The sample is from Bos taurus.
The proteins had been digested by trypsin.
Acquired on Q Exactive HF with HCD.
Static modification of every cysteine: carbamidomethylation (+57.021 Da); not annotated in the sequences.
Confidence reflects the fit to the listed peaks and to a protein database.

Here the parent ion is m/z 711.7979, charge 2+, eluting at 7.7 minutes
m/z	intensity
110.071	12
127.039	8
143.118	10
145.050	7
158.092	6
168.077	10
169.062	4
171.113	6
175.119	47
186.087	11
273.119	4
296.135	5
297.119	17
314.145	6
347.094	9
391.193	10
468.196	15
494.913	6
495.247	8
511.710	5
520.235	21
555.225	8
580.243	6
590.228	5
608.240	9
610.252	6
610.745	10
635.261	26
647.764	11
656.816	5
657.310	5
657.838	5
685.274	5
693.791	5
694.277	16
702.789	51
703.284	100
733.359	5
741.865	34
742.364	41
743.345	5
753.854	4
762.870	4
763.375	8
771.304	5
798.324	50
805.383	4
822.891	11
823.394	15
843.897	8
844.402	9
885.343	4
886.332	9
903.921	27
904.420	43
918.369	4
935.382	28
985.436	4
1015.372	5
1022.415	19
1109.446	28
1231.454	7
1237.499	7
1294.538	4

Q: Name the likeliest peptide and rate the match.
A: QGQSSHYDETDR (secure, 99%)

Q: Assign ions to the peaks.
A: y1 = 175.119; y3 = 391.193; y4 = 520.235; y5 = 635.261; y6 = 798.324; y7 = 935.382; y7^2 = 468.196; y8 = 1022.415; y8^2 = 511.710; y9 = 1109.446; y9^2 = 555.225; y10 = 1237.499; y11 = 1294.538; y11^2 = 647.764; b2 = 186.087; b3 = 314.145; y2-NH3 = 273.119; y10-H2O^2 = 610.252; y10-NH3^2 = 610.745; b2-H2O = 168.077; b2-NH3 = 169.062; b3-H2O = 296.135; b3-NH3 = 297.119; b6-NH3 = 608.240; b7-NH3 = 771.304; b8-H2O = 885.343; b8-NH3 = 886.332; b9-NH3 = 1015.372; b11-NH3 = 1231.454; a2 = 158.092; precursor-H2O^2 = 702.789; precursor-NH3^2 = 703.284; imm(H) = 110.071

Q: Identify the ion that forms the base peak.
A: m/z 703.284 is assigned as precursor-NH3^2, that is, the whole peptide after loss of ammonia.